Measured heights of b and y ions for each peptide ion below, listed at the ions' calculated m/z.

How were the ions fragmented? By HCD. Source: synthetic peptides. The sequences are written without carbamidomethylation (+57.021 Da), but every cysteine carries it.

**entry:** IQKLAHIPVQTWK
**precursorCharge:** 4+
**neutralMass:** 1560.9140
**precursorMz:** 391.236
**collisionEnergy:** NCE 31
peak,MZ,Int.,Ion
1,147.11,772,y1
2,217.62,45,y3^2+
3,231.15,15,b6^3+
4,242.15,711,b2
5,301.19,45,b8^3+
6,333.19,696,y2
7,346.22,666,b6^2+
8,370.24,30,b3
9,379.71,76,y6^2+
10,402.76,833,b7^2+
11,434.24,999,y3
12,451.28,424,b8^2+
13,483.33,45,b4
14,500.82,166,b9^2+
15,554.37,45,b5
16,562.30,424,y4
17,615.37,15,b11^2+
18,691.42,833,b6
19,758.42,91,y6
20,804.51,394,b7

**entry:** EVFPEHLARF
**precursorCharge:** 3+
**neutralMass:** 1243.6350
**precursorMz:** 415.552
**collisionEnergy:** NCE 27
peak,MZ,Int.,Ion
1,166.09,70,y1
2,229.12,30,b2
3,322.19,300,y2
4,386.71,80,y6^2+
5,393.22,100,y3
6,435.24,999,y7^2+
7,506.31,160,y4
8,508.77,330,y8^2+
9,643.37,240,y5
10,772.41,150,y6
11,869.46,40,y7

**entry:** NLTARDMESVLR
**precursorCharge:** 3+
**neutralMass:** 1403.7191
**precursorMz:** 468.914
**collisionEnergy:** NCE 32
peak,MZ,Int.,Ion
1,175.12,100,y1
2,228.13,50,b2
3,288.20,50,y2
4,387.27,30,y3
5,474.30,150,y4
6,503.26,30,y8^2+
7,538.78,230,y9^2+
8,589.30,999,y10^2+
9,603.35,50,y5
10,645.85,100,y11^2+
11,734.39,30,y6
12,849.41,30,y7

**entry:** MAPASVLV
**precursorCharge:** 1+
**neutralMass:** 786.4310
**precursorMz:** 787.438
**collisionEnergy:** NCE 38
peak,MZ,Int.,Ion
1,203.08,430,b2
2,231.17,400,y2
3,300.14,999,b3
4,330.24,20,y3
5,371.17,559,b4
6,458.21,150,b5
7,557.28,50,b6
8,585.36,90,y6

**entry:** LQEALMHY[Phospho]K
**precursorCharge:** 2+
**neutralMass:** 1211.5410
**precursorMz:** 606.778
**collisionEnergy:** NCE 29
peak,MZ,Int.,Ion
1,147.11,30,y1
2,242.15,569,b2
3,371.19,200,b3
4,390.14,230,y2
5,421.69,20,y6^2+
6,442.23,110,b4
7,486.21,90,y7^2+
8,527.20,270,y3
9,550.24,230,y8^2+
10,658.24,380,y4
11,771.33,330,y5
12,823.41,30,b7
13,842.36,609,y6
14,971.41,999,y7
15,1066.44,30,b8

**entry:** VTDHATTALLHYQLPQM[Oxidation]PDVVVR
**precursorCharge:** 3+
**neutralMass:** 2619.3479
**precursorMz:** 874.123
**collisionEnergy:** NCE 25
peak,MZ,Int.,Ion
1,528.78,333,y9^2+
2,580.81,166,b11^2+
3,662.34,166,b12^2+
4,726.37,500,b13^2+
5,782.91,999,b14^2+
6,1056.55,833,y9

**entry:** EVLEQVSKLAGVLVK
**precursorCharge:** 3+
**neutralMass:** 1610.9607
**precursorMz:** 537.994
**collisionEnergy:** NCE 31
peak,MZ,Int.,Ion
1,147.11,170,y1
2,229.12,130,b2
3,246.18,150,y2
4,359.27,130,y3
5,414.29,70,y8^2+
6,457.81,140,y9^2+
7,507.34,190,y10^2+
8,515.36,310,y5
9,571.37,430,y11^2+
10,586.39,350,y6
11,635.89,739,y12^2+
12,692.43,999,y13^2+
13,699.48,260,y7
14,741.97,40,y14^2+
15,827.57,60,y8
16,914.60,240,y9
17,1013.67,100,y10
18,1026.58,40,b9
19,1141.73,20,y11

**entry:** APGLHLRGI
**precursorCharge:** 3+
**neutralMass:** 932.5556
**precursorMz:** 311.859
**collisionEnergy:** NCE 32
peak,MZ,Int.,Ion
1,132.10,30,y1
2,298.19,999,y5^2+
3,345.22,400,y3
4,354.73,80,y6^2+
5,383.24,170,y7^2+
6,431.77,80,y8^2+
7,458.31,879,y4
8,595.37,809,y5
9,708.45,160,y6
10,765.47,559,y7

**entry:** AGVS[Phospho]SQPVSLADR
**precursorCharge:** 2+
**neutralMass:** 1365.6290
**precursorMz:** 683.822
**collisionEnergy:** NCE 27
peak,MZ,Int.,Ion
1,175.12,50,y1
2,228.13,30,b3
3,290.15,30,y2
4,361.18,60,y3
5,379.21,20,y7^2+
6,395.13,10,b4
7,474.27,40,y4
8,482.16,10,b5
9,561.30,150,y5
10,610.22,50,b6
11,660.37,30,y6
12,757.42,999,y7
13,806.34,10,b8
14,885.48,100,y8
15,972.51,50,y9
16,1139.51,40,y10